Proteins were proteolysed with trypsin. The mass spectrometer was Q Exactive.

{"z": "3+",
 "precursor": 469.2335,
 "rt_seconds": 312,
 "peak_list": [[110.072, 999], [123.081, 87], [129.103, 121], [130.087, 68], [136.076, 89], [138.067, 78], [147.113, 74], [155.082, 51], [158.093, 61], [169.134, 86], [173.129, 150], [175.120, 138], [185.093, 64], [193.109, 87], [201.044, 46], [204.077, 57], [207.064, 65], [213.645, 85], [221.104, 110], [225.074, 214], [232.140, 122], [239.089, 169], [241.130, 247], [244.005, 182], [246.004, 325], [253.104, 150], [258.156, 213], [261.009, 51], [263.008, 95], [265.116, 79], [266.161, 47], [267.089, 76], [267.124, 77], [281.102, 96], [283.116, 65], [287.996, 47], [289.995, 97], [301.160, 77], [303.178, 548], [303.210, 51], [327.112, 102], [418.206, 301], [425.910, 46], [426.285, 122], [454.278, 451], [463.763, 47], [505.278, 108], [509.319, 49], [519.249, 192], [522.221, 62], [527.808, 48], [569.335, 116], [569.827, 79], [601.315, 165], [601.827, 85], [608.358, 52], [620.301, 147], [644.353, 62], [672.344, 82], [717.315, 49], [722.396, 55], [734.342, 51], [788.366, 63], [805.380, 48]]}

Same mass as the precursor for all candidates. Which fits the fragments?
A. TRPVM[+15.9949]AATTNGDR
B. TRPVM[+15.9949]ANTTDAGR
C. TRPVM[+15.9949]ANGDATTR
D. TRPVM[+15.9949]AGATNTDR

B

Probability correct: 0.99
Fragment matches: 158.093 (y1-17); 175.120 (y1); 232.140 (y2); 241.130 (b2-17); 258.156 (b2); 301.160 (b5^2); 303.178 (y3); 418.206 (y4); 426.285 (a4); 454.278 (b4); 519.249 (y5); 601.315 (b5); 620.301 (y6); 644.353 (a6); 672.344 (b6); 717.315 (y7-17); 722.396 (b7-64); 734.342 (y7); 805.380 (y8)